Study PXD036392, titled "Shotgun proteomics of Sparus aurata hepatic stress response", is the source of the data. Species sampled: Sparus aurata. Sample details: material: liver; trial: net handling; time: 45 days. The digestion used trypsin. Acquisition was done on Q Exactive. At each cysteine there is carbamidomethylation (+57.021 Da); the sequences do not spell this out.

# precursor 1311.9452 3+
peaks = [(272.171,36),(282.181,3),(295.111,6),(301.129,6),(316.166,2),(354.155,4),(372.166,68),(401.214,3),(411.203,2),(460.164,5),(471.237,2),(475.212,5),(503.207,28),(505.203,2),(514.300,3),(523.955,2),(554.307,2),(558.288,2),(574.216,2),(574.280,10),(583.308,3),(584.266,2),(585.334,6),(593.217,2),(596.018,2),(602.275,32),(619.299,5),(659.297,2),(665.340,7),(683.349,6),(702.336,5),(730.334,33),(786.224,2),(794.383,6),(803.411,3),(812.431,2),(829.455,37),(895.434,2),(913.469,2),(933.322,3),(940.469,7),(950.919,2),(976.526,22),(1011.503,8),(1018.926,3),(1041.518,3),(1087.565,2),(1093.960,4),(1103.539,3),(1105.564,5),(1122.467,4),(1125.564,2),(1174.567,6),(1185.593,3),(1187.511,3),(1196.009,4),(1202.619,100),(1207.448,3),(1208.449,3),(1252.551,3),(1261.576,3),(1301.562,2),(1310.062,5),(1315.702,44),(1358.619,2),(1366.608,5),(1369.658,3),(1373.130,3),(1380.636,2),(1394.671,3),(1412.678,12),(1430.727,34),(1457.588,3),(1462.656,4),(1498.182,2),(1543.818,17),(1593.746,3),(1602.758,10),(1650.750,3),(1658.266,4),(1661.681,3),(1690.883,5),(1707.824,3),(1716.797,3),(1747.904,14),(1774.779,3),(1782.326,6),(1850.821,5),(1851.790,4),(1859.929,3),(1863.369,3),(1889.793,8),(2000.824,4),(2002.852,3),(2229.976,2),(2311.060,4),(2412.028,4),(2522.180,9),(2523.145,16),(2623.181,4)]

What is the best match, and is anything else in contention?
1. AHYMVQPLAYHTPDCNCQGFIDLPEFPFALEPR [0.99]

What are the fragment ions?
y2	272.17
PLA internal	282.18
YM internal	295.11
HY internal	301.13
PFA internal	316.17
b3-H2O	354.16
b3	372.17
y3	401.21
NCQG internal	460.16
a4	475.21
b4	503.21
y4	514.30
PFALE internal	558.29
a5	574.28
b5-H2O	584.27
y5	585.33
b5	602.28
PLAYHT internal	683.35
a6	702.34
b6	730.33
y7-NH3	812.43
y7	829.46
b8	940.47
y8	976.53
b9	1011.50
y9-H2O	1087.57
b18^2+	1093.96
y9	1105.56
b19^2+	1122.47
b10	1174.57
y10-NH3	1185.59
b20^2+	1196.01
y10	1202.62
b21^2+	1252.55
y21^2+	1261.58
b22^2+	1310.06
y11	1315.70
b23^2+	1366.61
y23^2+	1380.64
b12-H2O	1394.67
b12	1412.68
y12	1430.73
y13	1543.82
y27-H2O^2+	1593.75
y27^2+	1602.76
y28-NH3^2+	1658.27
y14	1690.88
y15	1747.90
y31^2+	1863.37
y22	2623.18

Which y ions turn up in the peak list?
y2, y3, y4, y5, y7, y8, y9, y10, y11, y12, y13, y14, y15, y21, y22, y23, y27 and y31.

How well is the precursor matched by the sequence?
Calculated m/z 1311.9444 implies an error of +0.6 ppm.

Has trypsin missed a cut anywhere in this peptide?
No.